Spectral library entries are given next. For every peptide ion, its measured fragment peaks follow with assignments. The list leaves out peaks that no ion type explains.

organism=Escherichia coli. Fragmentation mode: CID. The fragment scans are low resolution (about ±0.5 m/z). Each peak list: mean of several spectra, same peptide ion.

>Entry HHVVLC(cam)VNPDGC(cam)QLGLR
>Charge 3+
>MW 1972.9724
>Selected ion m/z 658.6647
Peak m/z	Abund	label
423.50	189	b7 2+
480.00	376	b8 2+
499.30	242	y9-H2O 2+
508.40	999	y9 2+
565.10	367	y10 2+
586.40	393	y5 or b5
803.40	253	y7
815.60	345	b14 2+
900.60	181	b16 2+
918.50	70	y8
959.50	513	b8
960.50	248	b8 iso1
1015.50	739	y9
P(correct): 99%

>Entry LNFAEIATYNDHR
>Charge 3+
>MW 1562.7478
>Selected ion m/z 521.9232
Peak m/z	Abund	label
211.10	22	b2-NH3
228.20	59	b2
375.20	27	b3
403.20	21	y6 2+
438.90	43	y7 2+
446.30	22	b4
495.40	94	y8 2+
550.90	55	y9-H2O 2+
559.90	237	y9 2+
595.40	250	y10 2+
669.00	999	y11 2+
726.00	205	y12 2+
P(correct): 99%

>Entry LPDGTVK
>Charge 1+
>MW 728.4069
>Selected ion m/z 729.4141
Peak m/z	Abund	label
386.30	138	y4-H2O
387.30	23	y4-H2O iso1
404.20	274	y4
405.30	39	y4 iso1
484.30	191	b5
485.40	39	b5 iso1
501.30	87	y5-H2O
519.30	165	y5
520.30	37	y5 iso1
555.40	135	a6
565.20	252	b6-H2O
566.30	62	b6-H2O iso1
583.20	267	b6
584.30	53	b6 iso1
616.40	112	y6
617.30	27	y6 iso1
711.40	999	precursor-H2O
P(correct): 99%

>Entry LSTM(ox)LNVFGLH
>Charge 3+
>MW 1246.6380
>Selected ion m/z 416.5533
Peak m/z	Abund	label
120.10	31	imm. F
156.10	45	y1
237.20	206	y4 2+
326.20	629	y3
338.80	152	b6 2+
388.40	625	b7 2+
449.20	169	b4
450.30	32	b4 iso1
461.80	277	b8 2+
473.30	999	y4
474.20	310	y4 iso1
572.30	272	y5
573.40	59	y5 iso1
676.30	332	b6
677.40	109	b6 iso1
775.40	180	b7
P(correct): 99%